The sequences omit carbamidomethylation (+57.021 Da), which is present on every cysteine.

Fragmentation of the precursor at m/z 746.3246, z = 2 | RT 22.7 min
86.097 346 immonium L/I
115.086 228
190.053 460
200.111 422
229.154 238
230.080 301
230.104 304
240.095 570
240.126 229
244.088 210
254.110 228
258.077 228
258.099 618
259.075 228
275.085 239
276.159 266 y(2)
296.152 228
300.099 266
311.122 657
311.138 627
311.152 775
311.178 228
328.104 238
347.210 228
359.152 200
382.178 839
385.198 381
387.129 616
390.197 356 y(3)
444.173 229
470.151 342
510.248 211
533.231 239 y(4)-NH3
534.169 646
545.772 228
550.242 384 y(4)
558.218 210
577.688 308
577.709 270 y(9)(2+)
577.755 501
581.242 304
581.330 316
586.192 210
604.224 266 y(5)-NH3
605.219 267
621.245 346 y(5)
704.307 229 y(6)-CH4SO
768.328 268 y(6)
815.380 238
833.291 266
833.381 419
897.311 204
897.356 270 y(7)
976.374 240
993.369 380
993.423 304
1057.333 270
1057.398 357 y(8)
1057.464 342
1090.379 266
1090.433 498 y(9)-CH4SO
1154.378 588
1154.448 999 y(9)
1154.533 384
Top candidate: [-17.0265]-QLLPCEM[+15.9949]ACNEK
Certainty: very strong, 99%
Modifications: cyclisation to pyroglutamate on the N-terminus and oxidation on M7
Chemical formula: C60H98N16O22S3
Calculated monoisotopic mass: 1490.6204 Da
Error: +9.6 ppm
Matched intensity: 23%
Bond coverage: 8 of 11
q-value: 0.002
Residues the ladder does not order: Q1-L3, E11-K12

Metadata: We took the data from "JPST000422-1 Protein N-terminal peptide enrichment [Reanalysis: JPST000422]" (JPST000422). Conditions of this sample: run type: fraction series; organism: Homo sapiens; strain: HEK293T; material: cells; extract: TrypN digest, SCX salt gradient fractionation; fraction: SCX fraction 3. Digestion: trypsin. The data come from Orbitrap Fusion Lumos.